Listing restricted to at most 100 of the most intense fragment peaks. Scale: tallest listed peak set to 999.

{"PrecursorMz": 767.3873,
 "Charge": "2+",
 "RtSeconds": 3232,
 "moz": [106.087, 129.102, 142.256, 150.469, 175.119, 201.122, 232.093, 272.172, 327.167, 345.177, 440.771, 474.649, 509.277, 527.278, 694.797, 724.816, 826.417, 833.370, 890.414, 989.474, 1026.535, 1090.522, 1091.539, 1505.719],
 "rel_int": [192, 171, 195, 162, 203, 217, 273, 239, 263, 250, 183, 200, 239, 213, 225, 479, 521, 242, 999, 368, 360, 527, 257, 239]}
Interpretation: SGSIVTVGSNAAAM[Oxidation]PR, probable
Chemical formula: C62H108N20O23S | Mass error: -1.1 ppm | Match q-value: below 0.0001 | Protein: 2,3-dihydro-2,3-dihydroxybenzoate dehydrogenase (BATR1942_13820, A0ABN3ZC78) | Protein positions: 136-151 | Species: Bacillus atrophaeus
Explained peaks:
* 175.119 = y1
* 272.172 = y2
* 890.414 = y9
* 989.474 = y10
* 1090.522 = y11
* 232.093 = b3
* 345.177 = b4
* 826.417 = y9-CH4SO
* 327.167 = b4-H2O
* 527.278 = b6-H2O
* 1026.535 = b12-H2O
* 201.122 = internal SI

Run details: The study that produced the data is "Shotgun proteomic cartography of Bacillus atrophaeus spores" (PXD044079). Taxon: Bacillus atrophaeus ATCC 9372. Conditions of this sample: strain: ATCC 9372; material: spores; extract: SDS-PAGE single band, trypsin digest. The protein sample was treated with trypsin for digestion. For these measurements the instrument was Q Exactive HF.